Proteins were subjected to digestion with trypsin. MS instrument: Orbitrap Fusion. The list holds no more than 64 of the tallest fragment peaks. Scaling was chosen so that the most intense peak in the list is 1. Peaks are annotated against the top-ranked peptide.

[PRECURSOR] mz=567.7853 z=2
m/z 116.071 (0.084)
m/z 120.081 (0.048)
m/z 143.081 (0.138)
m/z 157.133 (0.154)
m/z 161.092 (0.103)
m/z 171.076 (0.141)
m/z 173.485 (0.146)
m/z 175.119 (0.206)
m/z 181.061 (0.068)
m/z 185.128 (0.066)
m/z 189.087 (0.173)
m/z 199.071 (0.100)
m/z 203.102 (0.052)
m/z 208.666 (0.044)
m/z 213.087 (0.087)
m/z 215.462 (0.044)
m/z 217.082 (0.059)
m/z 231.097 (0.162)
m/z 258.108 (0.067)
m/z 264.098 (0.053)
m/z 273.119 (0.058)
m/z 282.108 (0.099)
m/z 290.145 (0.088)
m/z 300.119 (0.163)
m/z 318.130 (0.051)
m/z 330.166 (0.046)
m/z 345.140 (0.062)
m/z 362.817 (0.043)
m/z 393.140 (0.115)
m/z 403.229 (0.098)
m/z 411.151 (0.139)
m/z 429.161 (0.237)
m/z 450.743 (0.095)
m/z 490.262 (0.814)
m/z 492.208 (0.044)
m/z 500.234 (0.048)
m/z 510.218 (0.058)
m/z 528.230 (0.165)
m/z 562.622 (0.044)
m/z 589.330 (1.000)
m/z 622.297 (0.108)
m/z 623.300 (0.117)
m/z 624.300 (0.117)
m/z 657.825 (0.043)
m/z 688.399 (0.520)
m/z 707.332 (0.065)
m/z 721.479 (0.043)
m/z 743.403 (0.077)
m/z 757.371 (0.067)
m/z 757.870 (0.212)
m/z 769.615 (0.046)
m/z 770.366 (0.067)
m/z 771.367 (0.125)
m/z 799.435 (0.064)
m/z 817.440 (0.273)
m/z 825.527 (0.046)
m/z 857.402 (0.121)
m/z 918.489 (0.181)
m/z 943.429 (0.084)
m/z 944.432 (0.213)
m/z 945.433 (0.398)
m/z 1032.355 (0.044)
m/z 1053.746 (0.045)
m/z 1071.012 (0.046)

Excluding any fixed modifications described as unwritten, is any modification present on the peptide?
Nope.

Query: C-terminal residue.
R (arginine).

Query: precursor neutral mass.
It comes to 1133.556 Da, via (m/z − 1.00728) × 2.

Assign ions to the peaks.
175.119: y1
189.087: a2
199.071: b2-18
203.102: internal TE-28
213.087: internal TE-18
217.082: b2
231.097: internal TE
273.119: y2-17
290.145: y2
300.119: b3-18
318.130: b3
330.166: internal TEV
403.229: y3
429.161: b4-18
450.743: y8-18^2
490.262: y4
528.230: b5-18
589.330: y5
688.399: y6
799.435: y7-18
817.440: y7
918.489: y8

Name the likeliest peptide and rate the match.
1. ESTEVVSIDR: 99%

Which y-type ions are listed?
y1, y2, y3, y4, y5, y6, y7 and y8.